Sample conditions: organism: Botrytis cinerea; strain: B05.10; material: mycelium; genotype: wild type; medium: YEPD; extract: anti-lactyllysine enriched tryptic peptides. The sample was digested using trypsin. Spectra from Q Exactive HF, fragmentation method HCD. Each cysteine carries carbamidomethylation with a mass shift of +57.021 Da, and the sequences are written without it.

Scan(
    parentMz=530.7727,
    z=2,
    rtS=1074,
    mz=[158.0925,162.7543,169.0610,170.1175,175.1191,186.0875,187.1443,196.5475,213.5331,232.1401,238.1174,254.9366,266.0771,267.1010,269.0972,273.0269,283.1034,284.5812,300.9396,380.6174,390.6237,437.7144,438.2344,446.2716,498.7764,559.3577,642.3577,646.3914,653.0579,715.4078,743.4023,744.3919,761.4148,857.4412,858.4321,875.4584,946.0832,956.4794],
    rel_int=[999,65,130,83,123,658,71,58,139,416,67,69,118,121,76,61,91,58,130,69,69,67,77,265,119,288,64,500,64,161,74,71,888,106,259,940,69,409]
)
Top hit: NANDSLK(hib)GR
Match probability: 0.90
Modified residues: hydroxyisobutyrylation on K7
Chemical formula: C42H73N15O17
Precursor error: -0.0 ppm
Explained intensity: 73%
Precursor neutral mass: 1059.531 Da
Interpreted peaks: 158.0925 (a2), 169.0610 (b2-NH3), 175.1191 (y1), 186.0875 (b2), 232.1401 (y2), 283.1034 (b3-NH3), 438.2344 (y7(2+)), 446.2716 (y3), 559.3577 (y4), 646.3914 (y5), 743.4023 (y6-H2O), 744.3919 (y6-NH3), 761.4148 (y6), 857.4412 (y7-H2O), 858.4321 (y7-NH3), 875.4584 (y7)